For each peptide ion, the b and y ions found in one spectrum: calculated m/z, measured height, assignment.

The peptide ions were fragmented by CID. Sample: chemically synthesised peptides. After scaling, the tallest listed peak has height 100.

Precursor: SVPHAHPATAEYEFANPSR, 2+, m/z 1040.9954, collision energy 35
<peaks>
359.2037:1 "y3"
492.2565:4 "b5"
629.3154:10 "b6"
691.3522:5 "y6"
726.8413:2 "y13++"
795.3708:1 "y14++"
820.3948:1 "y7"
830.8893:2 "y15++"
899.4188:2 "y16++"
947.9452:100 "y17++"
969.4901:1 "b10"
983.4581:6 "y8"
1098.5327:4 "b11"
1112.5007:4 "y9"
1183.5378:3 "y10"
1284.5854:4 "y11"
1355.6227:4 "y12"
1390.6385:3 "b13"
1452.6754:86 "y13"
1589.7343:27 "y14"
1660.7714:9 "y15"
1722.7871:4 "b16"
1797.8303:2 "y16"
</peaks>

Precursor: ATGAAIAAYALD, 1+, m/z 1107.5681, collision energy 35
<peaks>
485.2718:2 "b6"
556.3090:5 "b7"
623.3035:3 "y6"
627.3461:11 "b8"
736.3876:4 "y7"
790.4094:42 "b9"
807.4247:2 "y8"
861.4465:88 "b10"
935.4833:2 "y10"
974.5306:100 "b11"
1036.5310:2 "y11"
</peaks>

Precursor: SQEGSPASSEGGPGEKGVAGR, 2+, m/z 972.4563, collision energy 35
<peaks>
303.1775:3 "y3"
345.1405:2 "b3"
402.1619:3 "b4"
459.2674:20 "y5"
489.1940:2 "b5"
492.7647:3 "y11++"
587.3624:26 "y6"
644.3180:6 "y14++"
657.2839:4 "b7"
679.8366:1 "y15++"
716.4050:5 "y7"
728.3630:100 "y16++"
744.3159:2 "b8"
771.8790:14 "y17++"
773.4265:3 "y8"
800.3897:54 "y18++"
831.3479:1 "b9"
856.8897:8 "b19++"
864.9110:33 "y19++"
870.4792:29 "y9"
927.5007:20 "y10"
928.9403:9 "y20++"
960.3905:4 "b10"
984.5221:55 "y11"
1017.4120:2 "b11"
1074.4335:3 "b12"
1113.5647:16 "y12"
1200.5967:27 "y13"
1287.6288:33 "y14"
1357.5503:7 "b15"
1358.6659:9 "y15"
1455.7186:52 "y16"
1485.6453:6 "b16"
1542.6666:5 "b17"
1599.7721:5 "y18"
1641.7351:8 "b18"
1712.7722:4 "b19"
1728.8147:3 "y19"
1769.7937:2 "b20"
</peaks>

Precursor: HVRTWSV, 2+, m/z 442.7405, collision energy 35
<peaks>
205.1183:12 "y2"
237.1346:40 "b2"
247.6453:4 "b4++"
340.6850:38 "b5++"
374.2110:3 "y6++"
384.2010:83 "b6++"
391.1976:3 "y3"
393.2357:99 "b3"
494.2834:7 "b4"
648.3464:100 "y5"
680.3627:21 "b5"
747.4148:65 "y6"
767.3947:11 "b6"
</peaks>

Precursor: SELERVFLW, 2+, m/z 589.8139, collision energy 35
<peaks>
205.0972:34 "y1"
217.0819:7 "b2"
318.1812:33 "y2"
330.1660:2 "b3"
360.7132:1 "y5++"
431.2269:2 "b7++"
459.2086:3 "b4"
465.2496:13 "y3"
481.7766:9 "y7++"
487.7689:15 "b8++"
564.3181:5 "y4"
615.3097:9 "b5"
714.3781:24 "b6"
720.4191:7 "y5"
849.4617:8 "y6"
861.4465:49 "b7"
962.5458:16 "y7"
974.5306:100 "b8"
</peaks>

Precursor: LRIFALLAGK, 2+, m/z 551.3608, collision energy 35
<peaks>
204.1343:41 "y2"
270.1924:9 "b2"
275.1714:42 "y3"
357.7367:5 "b6++"
383.2765:4 "b3"
388.2554:27 "y4"
414.2787:6 "b7++"
416.7682:3 "y8++"
449.7973:3 "b8++"
478.3080:5 "b9++"
494.8188:12 "y9++"
501.3395:12 "y5"
530.3449:9 "b4"
572.3766:7 "y6"
601.3820:15 "b5"
714.4661:62 "b6"
719.4450:10 "y7"
827.5502:94 "b7"
832.5291:25 "y8"
898.5873:100 "b8"
955.6088:53 "b9"
</peaks>

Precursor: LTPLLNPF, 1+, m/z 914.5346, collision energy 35
<peaks>
263.1390:2 "y2"
377.1819:9 "y3"
425.2758:4 "b4"
490.2660:2 "y4"
538.3599:13 "b5"
652.4028:80 "b6"
700.4028:100 "y6"
749.4556:4 "b7"
</peaks>

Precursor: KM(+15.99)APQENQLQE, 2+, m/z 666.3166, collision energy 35
<peaks>
276.1376:12 "b2"
347.1747:14 "b3"
389.2031:6 "y3"
444.2275:1 "b4"
472.2187:6 "b8++"
517.2617:5 "y4"
528.7607:16 "b9++"
572.2861:9 "b5"
592.7900:100 "b10++"
631.3046:10 "y5"
701.3287:16 "b6"
760.3472:4 "y6"
815.3716:11 "b7"
943.4302:18 "b8"
985.4585:25 "y8"
1056.5143:61 "b9"
1184.5729:3 "b10"
1203.5310:7 "y10"
</peaks>

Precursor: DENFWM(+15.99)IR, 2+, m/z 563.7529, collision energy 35
<peaks>
175.1190:9 "y1"
245.0768:20 "b2"
288.2030:16 "y2"
359.1198:18 "b3"
435.2384:32 "y3"
441.7182:24 "y6++"
506.1881:54 "b4"
621.3177:100 "y4"
692.2675:13 "b5"
768.3862:35 "y5"
839.3029:12 "b6"
882.4291:48 "y6"
952.3869:18 "b7"
</peaks>

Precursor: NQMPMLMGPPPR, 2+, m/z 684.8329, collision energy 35
<peaks>
243.1088:27 "b2"
272.1717:1 "y2"
369.2245:2 "y3"
374.1493:35 "b3"
466.2773:13 "y4"
471.2020:2 "b4"
498.2619:6 "y9++"
523.2987:27 "y5"
563.7821:17 "y10++"
602.2425:2 "b5"
627.8114:12 "y11++"
654.3392:23 "y6"
715.3266:5 "b6"
767.4233:5 "y7"
846.3671:15 "b7"
898.4637:3 "y8"
903.3885:6 "b8"
995.5165:100 "y9"
1000.4413:1 "b9"
1126.5570:31 "y10"
1194.5469:2 "b11"
</peaks>